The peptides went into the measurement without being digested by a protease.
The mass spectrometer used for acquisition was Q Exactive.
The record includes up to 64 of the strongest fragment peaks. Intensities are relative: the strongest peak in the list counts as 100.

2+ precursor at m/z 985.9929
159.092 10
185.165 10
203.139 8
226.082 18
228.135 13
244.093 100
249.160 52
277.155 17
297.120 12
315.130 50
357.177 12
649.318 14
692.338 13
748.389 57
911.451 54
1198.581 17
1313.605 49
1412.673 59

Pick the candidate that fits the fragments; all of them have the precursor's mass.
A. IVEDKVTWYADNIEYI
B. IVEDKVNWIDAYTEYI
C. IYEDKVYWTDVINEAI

It is C, IYEDKVYWTDVINEAI. Looking at matched b and y ions, we get 0 for A, 0 for B and 8 for C.

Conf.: confident, 99%
Matched peaks: 244.093 is NE internal; 1412.673 is b(11); 748.389 is b(6); 911.451 is b(7); 249.160 is a(2); 315.130 is NEA internal; 1313.605 is b(10); 226.082 is NE-H2O internal; 277.155 is b(2); 1198.581 is b(9); 649.318 is b(5); 228.135 is IN internal; 357.177 is INE internal; 297.120 is NEA-H2O internal; 159.092 is immonium W; 203.139 is y(2)